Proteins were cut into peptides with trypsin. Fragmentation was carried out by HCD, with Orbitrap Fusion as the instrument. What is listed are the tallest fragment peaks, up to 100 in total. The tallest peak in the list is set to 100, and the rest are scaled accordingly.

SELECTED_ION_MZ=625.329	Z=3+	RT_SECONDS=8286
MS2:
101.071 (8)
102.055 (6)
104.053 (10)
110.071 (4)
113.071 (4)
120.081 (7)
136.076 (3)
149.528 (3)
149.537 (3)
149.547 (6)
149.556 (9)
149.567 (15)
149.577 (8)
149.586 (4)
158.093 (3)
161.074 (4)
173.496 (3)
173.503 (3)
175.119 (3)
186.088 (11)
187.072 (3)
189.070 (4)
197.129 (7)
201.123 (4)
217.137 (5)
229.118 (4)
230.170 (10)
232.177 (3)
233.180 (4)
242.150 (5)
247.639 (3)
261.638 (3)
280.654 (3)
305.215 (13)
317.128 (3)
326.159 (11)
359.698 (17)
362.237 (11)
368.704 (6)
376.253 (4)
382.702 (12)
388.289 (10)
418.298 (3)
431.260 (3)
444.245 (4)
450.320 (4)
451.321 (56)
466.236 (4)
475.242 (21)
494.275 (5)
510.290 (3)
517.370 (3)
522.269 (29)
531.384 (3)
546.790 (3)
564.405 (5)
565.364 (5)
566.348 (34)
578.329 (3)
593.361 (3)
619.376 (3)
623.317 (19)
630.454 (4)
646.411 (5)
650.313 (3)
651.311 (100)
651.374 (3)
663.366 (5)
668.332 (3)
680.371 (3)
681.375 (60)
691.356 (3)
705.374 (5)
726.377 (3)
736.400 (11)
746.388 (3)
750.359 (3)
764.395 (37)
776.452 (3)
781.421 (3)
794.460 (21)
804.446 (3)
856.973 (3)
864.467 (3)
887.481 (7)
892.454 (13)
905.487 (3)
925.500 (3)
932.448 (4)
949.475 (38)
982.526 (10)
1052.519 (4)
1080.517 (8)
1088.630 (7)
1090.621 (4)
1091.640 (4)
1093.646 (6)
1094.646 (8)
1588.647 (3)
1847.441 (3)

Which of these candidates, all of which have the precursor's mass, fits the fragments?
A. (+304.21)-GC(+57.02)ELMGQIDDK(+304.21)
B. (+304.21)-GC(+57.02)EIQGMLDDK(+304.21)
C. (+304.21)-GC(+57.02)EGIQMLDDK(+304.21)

Candidate B: (+304.21)-GC(+57.02)EIQGMLDDK(+304.21).

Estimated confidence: 99%
Marked peaks: y1 (451.32) | y2 (566.35) | y3 (681.38) | y4 (794.46) | y5 (925.50) | y6 (982.53) | b1 (362.24) | b2 (522.27) | b3 (651.31) | b4 (764.40) | b5 (892.45) | b6 (949.48) | b7 (1080.52) | y3-18 (663.37) | y4-18 (776.45) | y7-18^2 (546.79) | b4-18 (746.39) | b6-17 (932.45) | a2 (494.28) | a3 (623.32) | a4 (736.40) | a7 (1052.52) | int. QG-28 (158.09) | int. GM-28 (161.07) | int. QG (186.09) | int. GM (189.07) | int. LD-28 (201.12) | int. LD (229.12) | int. IQ (242.15) | int. QGM (317.13) | immonium Q (101.07) | immonium E (102.06) | immonium M (104.05) | intact tag (305.22)